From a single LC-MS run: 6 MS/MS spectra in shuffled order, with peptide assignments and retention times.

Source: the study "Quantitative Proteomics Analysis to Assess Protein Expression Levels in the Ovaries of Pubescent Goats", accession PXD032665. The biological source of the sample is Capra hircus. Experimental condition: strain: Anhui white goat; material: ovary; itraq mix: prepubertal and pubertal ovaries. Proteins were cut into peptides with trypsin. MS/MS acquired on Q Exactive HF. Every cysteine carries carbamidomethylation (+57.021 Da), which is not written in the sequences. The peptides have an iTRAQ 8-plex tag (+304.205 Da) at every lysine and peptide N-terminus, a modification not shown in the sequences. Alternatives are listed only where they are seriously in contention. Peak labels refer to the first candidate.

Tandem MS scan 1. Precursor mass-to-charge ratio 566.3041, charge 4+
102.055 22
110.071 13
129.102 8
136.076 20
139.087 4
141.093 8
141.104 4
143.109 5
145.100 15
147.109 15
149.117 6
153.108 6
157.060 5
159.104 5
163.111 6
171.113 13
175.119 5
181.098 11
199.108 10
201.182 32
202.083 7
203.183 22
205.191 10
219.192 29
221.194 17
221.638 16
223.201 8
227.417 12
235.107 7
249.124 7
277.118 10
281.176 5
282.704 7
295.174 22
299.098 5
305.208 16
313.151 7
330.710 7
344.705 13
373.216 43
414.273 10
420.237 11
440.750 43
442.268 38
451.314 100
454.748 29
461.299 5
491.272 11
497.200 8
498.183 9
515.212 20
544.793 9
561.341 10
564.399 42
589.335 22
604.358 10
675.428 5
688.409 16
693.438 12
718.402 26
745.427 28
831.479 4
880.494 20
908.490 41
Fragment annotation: 102.055 = immonium E; 110.071 = immonium H; 136.076 = immonium Y; 171.113 = int(PT-CO); 181.098 = int(PT-H2O); 199.108 = int(PT); 202.083 = int(NS); 221.638 = b_1^2; 277.118 = int(FE); 282.704 = y_2^2; 295.174 = b_2^2; 305.208 = tag ion; 313.151 = int(PTN); 344.705 = b_3^2; 373.216 = b_4^2; 414.273 = a_1; 442.268 = b_1; 451.314 = y_1; 454.748 = b_5^2; 544.793 = b_7-H2O^2; 561.341 = a_2; 564.399 = y_2; 589.335 = b_2; 675.428 = y_3-H2O; 688.409 = b_3; 693.438 = y_3; 745.427 = b_4; 880.494 = a_5; 908.490 = b_5
Peptide matches:
1) HFVGYPTNSDFELK: 0.99
Recorded at 41.7 min

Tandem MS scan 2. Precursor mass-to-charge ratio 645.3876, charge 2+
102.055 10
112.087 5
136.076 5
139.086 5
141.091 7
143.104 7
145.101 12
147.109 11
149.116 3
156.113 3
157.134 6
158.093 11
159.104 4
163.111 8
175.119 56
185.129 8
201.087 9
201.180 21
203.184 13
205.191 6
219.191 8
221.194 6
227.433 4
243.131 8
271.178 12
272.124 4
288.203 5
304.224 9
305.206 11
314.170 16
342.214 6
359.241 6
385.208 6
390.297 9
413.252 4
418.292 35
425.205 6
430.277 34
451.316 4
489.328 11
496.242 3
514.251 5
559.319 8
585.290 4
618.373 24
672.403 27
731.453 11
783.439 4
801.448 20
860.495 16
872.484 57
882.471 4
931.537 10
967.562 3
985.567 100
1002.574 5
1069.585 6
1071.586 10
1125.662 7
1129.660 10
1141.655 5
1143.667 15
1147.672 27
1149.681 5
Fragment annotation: 102.055 = immonium E; 112.087 = immonium R-NH3; 157.134 = int(AL-CO); 158.093 = y_1-NH3; 175.119 = y_1; 185.129 = int(AL); 201.087 = int(AE); 243.131 = int(EL); 271.178 = y_2-NH3; 272.124 = int(EAA); 288.203 = y_2; 314.170 = int(AEL); 342.214 = y_3-NH3; 359.241 = y_3; 385.208 = int(LEAA); 390.297 = a_1; 413.252 = y_4-NH3; 418.292 = b_1; 430.277 = y_4; 489.328 = b_2; 559.319 = y_5; 618.373 = b_3; 672.403 = y_6; 731.453 = b_4; 783.439 = y_7-H2O; 801.448 = y_7; 860.495 = b_5; 872.484 = y_8; 931.537 = b_6; 1002.574 = b_7
Peptide matches:
1) LAELEAALR: 0.99
Recorded at 56.6 min

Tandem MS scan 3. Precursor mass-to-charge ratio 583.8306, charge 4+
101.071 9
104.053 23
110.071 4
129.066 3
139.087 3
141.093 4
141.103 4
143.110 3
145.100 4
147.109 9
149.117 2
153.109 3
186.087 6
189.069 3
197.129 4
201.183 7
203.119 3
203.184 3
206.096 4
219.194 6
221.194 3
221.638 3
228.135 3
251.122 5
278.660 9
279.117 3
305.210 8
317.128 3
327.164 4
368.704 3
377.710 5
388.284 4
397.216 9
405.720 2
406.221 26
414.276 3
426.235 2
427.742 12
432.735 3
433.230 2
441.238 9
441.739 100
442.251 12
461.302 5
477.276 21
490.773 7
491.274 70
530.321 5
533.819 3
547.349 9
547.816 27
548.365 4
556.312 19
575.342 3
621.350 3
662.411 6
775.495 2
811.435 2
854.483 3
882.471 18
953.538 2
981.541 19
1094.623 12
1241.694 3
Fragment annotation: 101.071 = immonium Q; 104.053 = immonium M; 110.071 = immonium H; 129.066 = int(GA); 186.087 = int(GQ); 189.069 = int(MG); 221.638 = b_1^2; 228.135 = int(IN); 251.122 = int(FM-CO); 278.660 = b_2^2; 279.117 = int(FM); 305.210 = tag ion; 317.128 = int(MGQ); 327.164 = int(PTGA); 368.704 = b_4-H2O^2; 377.710 = b_4^2; 397.216 = b_5-H2O^2; 406.221 = b_5^2; 414.276 = a_1; 426.235 = int(PTGAV); 432.735 = b_6-H2O^2; 433.230 = b_6-NH3^2; 441.739 = b_6^2; 491.274 = b_7^2; 547.349 = int(NK); 547.816 = b_8^2; 548.365 = y_2; 556.312 = b_2; 621.350 = b_9^2; 662.411 = y_3; 775.495 = y_4; 811.435 = b_5; 854.483 = a_6; 882.471 = b_6; 953.538 = a_7; 981.541 = b_7; 1094.623 = b_8; 1241.694 = b_9
Peptide matches:
1) HNPTGAVLFMGQINKP: 0.99
Recorded at 44.2 min

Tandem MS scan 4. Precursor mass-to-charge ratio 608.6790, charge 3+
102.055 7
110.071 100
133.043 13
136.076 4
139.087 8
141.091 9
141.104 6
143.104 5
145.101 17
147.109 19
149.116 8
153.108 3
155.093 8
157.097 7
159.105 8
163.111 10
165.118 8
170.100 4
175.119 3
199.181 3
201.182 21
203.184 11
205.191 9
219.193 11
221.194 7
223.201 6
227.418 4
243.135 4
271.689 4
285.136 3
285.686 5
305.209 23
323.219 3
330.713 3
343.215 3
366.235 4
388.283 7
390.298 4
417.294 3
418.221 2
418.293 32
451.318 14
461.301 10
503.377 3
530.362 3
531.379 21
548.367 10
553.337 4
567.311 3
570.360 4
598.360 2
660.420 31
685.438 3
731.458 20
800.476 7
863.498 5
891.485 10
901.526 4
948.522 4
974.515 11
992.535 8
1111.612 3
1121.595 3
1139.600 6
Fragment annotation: 102.055 = immonium E; 110.071 = immonium H; 133.043 = immonium C(cam); 243.135 = int(LE); 305.209 = tag ion; 343.215 = y_3^2; 390.298 = a_1; 418.293 = b_1; 503.377 = a_2; 531.379 = b_2; 548.367 = y_2; 570.360 = int(HK); 660.420 = b_3; 731.458 = b_4; 891.485 = b_5; 974.515 = b_6-H2O; 992.535 = b_6; 1111.612 = a_7; 1121.595 = b_7-H2O; 1139.600 = b_7
Peptide matches:
1) LLEACTFHKP: 0.99
Recorded at 41.3 min

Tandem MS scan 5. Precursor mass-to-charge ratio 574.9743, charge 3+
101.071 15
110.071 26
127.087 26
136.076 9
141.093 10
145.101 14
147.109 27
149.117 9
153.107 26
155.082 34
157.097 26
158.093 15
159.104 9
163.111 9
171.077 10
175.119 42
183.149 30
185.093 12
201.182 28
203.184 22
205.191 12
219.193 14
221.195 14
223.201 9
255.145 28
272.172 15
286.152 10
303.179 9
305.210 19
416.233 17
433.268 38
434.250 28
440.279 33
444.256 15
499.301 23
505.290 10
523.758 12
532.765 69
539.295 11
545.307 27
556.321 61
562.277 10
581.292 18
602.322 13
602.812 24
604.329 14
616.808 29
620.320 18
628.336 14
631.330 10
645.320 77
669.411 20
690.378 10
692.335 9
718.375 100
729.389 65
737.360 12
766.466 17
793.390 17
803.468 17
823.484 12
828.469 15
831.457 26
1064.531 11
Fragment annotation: 101.071 = immonium Q; 158.093 = y_1-NH3; 175.119 = y_1; 255.145 = y_2-NH3; 272.172 = y_2; 305.210 = tag ion; 433.268 = b_1; 444.256 = y_4; 545.307 = y_5; 604.329 = b_4; 628.336 = y_6-CH4SO; 690.378 = a_5; 692.335 = y_6; 718.375 = b_5; 729.389 = y_7-CH4SO; 793.390 = y_7; 803.468 = a_6; 831.457 = b_6
Peptide matches:
1) QGGGNLVTM[Oxidation]TTAPR: 0.99
Recorded at 28.7 min

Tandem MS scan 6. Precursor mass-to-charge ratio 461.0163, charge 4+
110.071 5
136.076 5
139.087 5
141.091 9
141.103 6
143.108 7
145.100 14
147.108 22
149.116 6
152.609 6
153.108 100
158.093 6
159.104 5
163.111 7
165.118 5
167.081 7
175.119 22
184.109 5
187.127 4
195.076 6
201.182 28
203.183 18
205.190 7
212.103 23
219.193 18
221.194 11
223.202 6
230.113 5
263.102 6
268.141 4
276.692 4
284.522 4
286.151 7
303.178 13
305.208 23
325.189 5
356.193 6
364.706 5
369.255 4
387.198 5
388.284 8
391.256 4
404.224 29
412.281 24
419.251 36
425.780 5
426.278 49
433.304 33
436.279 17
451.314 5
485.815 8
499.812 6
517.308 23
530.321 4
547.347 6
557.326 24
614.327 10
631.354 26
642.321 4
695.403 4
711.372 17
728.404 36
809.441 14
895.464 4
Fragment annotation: 158.093 = y_1-NH3; 175.119 = y_1; 286.151 = y_2-NH3; 303.178 = y_2; 325.189 = int(PNL); 356.193 = y_6-NH3^2; 364.706 = y_6^2; 387.198 = y_3-NH3; 391.256 = a_1; 404.224 = y_3; 419.251 = b_1; 426.278 = b_2^2; 499.812 = b_3^2; 517.308 = y_4; 557.326 = b_4^2; 614.327 = y_5-NH3; 631.354 = y_5; 695.403 = int(KFD); 711.372 = y_6-NH3; 728.404 = y_6
Peptide matches:
1) NKFDPNLTQR: 0.99
Recorded at 30.6 min